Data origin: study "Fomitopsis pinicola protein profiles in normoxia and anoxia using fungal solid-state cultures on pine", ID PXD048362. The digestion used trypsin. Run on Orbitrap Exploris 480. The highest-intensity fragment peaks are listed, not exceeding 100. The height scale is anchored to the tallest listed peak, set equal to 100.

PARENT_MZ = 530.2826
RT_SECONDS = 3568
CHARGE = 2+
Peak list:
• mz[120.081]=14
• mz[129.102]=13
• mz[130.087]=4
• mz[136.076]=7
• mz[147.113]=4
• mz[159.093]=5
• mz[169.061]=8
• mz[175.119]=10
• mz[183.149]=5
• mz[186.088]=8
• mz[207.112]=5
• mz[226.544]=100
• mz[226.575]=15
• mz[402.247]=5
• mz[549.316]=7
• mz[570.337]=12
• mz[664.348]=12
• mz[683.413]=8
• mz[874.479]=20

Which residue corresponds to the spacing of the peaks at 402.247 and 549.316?
The match is phenylalanine (F): gap 147.069, residue mass 147.068.

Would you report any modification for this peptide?
No, none.

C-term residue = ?
Arginine [R].

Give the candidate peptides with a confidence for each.
1) GQPLDFGLGR | 0.99

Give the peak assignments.
120.081 = immonium F, 169.061 = b2-NH3, 175.119 = y1, 186.088 = b2, 402.247 = y4, 549.316 = y5, 664.348 = y6, 874.479 = y8

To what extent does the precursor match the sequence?
The expected m/z is 530.2827, making the error -0.2 ppm.